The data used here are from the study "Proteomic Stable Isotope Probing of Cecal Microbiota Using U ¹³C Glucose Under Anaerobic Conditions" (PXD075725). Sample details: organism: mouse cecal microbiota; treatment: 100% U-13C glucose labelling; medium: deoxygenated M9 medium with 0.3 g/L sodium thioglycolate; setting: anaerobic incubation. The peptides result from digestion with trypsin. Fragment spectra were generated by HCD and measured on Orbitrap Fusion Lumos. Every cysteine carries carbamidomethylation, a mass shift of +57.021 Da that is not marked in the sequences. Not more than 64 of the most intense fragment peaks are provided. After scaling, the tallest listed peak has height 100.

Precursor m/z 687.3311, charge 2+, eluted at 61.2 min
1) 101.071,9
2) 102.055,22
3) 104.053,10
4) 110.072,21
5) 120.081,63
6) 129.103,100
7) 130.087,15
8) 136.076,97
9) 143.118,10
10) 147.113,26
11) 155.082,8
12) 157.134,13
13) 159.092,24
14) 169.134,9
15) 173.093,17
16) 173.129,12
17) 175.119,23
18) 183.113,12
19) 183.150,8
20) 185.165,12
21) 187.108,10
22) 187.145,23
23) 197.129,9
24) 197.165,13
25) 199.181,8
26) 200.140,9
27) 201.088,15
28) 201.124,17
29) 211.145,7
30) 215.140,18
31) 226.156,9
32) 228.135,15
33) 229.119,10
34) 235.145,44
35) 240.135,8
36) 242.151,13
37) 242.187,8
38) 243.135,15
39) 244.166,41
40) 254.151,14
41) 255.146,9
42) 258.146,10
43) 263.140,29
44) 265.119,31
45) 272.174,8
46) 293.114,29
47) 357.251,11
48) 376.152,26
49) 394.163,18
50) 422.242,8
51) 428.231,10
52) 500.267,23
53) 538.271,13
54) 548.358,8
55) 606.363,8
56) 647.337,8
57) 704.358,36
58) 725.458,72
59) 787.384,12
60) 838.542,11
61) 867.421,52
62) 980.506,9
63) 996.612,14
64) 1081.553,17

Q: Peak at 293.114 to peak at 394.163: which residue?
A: Gap 101.049: threonine (T), residue mass 101.048.

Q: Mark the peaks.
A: 175.119 [y1 +R]; 272.174 [y2 +P]; 500.267 [y4 +PM]; 647.337 [y5 +F]; 704.358 [y6 +G]; 867.421 [y7 +Y]; 980.506 [y8 +I]; 1081.553 [y9 +T]; 293.114 [b2 +YE]; 394.163 [b3 +T]; 255.146 [y2-NH3]; 376.152 [b3-H2O]; 265.119 [a2]; 102.055 [imm. E]; 104.053 [imm. M]; 120.081 [imm. F]; 136.076 [imm. Y]

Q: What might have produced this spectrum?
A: YETIYGFPMPR
P(correct): 99%

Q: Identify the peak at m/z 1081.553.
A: The ion y9 accounts for m/z 1081.553: the last 9 residues (TIYGFPMPR), charge 1+.

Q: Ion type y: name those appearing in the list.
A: y1, y2, y4, y5, y6, y7, y8 and y9.

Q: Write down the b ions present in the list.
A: b2 and b3.